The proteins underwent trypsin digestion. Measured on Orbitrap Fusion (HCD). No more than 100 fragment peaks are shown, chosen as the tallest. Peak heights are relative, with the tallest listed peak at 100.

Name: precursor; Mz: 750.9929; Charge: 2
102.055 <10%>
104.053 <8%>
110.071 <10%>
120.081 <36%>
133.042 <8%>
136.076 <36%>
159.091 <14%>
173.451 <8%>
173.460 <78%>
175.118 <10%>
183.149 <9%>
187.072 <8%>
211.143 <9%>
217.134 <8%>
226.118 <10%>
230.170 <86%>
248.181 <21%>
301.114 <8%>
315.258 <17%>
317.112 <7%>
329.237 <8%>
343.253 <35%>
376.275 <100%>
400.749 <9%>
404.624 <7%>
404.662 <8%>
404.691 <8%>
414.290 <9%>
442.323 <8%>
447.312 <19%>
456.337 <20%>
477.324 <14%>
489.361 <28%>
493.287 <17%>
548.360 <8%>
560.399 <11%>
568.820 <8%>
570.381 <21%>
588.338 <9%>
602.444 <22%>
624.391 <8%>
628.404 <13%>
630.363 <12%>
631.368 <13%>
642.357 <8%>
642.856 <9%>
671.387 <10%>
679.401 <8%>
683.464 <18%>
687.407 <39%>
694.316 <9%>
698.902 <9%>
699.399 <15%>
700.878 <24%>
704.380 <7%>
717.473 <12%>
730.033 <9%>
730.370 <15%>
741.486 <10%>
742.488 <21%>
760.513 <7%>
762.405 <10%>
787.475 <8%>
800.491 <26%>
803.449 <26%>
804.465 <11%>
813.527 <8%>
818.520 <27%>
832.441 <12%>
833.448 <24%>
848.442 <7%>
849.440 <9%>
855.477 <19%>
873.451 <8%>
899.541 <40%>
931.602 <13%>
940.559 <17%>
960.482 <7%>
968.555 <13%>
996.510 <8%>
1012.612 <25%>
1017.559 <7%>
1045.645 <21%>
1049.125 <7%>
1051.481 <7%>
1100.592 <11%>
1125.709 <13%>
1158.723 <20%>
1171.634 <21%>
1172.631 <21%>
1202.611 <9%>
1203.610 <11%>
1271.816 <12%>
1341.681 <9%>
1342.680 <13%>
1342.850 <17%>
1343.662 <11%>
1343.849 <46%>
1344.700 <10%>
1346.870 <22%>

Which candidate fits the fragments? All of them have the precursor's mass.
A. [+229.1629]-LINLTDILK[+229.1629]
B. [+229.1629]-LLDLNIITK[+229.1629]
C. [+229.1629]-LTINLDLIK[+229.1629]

Option A. b and y ion matches: 14 for A, 7 for B and 9 for C.

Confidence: confident
Peak labels:
230.170	whole tag
315.258	a1+
343.253	b1+
376.275	y1+
456.337	b2+
489.361	y2+
570.381	b3+
602.444	y3+
683.464	b4+
717.473	y4+
818.520	y5+
899.541	b6+
931.602	y6+
1045.645	y7+
1125.709	b8+
1158.723	y8+